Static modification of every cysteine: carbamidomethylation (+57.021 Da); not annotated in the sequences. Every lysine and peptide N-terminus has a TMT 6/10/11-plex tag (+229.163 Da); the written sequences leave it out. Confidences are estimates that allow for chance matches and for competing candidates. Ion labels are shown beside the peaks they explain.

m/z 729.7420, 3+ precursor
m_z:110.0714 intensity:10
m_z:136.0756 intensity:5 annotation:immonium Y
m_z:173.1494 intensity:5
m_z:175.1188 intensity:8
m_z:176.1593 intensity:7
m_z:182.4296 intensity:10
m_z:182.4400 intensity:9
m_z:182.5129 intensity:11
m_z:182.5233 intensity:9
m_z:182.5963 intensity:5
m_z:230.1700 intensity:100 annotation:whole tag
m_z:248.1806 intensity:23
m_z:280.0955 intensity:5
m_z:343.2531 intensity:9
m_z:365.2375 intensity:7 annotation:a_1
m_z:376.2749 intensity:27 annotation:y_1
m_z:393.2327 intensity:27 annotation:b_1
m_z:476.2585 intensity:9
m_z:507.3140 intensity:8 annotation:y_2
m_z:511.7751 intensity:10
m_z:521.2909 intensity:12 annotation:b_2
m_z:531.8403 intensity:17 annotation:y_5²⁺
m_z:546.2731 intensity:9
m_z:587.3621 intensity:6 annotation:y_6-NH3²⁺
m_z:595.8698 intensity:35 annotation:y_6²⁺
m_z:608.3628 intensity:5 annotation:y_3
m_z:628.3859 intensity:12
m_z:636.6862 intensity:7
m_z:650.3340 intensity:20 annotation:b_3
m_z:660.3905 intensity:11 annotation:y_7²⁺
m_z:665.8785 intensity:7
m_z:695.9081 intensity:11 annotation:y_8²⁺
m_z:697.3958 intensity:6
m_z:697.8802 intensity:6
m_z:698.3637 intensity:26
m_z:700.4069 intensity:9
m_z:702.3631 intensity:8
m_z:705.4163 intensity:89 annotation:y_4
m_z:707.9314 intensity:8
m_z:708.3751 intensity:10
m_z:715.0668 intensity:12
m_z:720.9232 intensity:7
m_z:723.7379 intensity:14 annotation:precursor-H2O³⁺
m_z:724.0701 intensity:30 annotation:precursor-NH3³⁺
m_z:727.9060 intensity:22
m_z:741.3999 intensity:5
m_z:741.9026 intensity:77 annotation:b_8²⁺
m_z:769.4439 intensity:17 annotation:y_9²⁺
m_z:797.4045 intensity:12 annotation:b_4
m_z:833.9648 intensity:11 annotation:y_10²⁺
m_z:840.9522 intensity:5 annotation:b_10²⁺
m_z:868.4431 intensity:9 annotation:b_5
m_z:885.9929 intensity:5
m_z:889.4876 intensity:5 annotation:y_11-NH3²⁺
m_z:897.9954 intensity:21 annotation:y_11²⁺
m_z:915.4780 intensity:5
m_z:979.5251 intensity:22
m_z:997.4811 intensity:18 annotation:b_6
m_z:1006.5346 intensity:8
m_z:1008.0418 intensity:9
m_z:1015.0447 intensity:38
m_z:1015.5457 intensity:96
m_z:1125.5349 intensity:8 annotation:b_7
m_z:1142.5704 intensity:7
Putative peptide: YQEFAEQKPTMK
How sure: confident
Calculated mass: 2186.2014 Da | Precursor mass error: +1.3 ppm | Explained intensity: 56% | Cleavages seen: 11 of 11 | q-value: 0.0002 | Protein's organism: Oceanidesulfovibrio marinus | Measured neutral mass: 2186.204 Da | Stretches of unproven order: none

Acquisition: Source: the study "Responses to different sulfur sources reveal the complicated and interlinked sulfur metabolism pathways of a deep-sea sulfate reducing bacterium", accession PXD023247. Biological source: Oceanidesulfovibrio marinus. Conditions of this sample: run type: fraction series; strain: CS1; material: cells. Proteolysis was carried out with trypsin. For these measurements the instrument was Q Exactive Plus and fragmentation was done by HCD.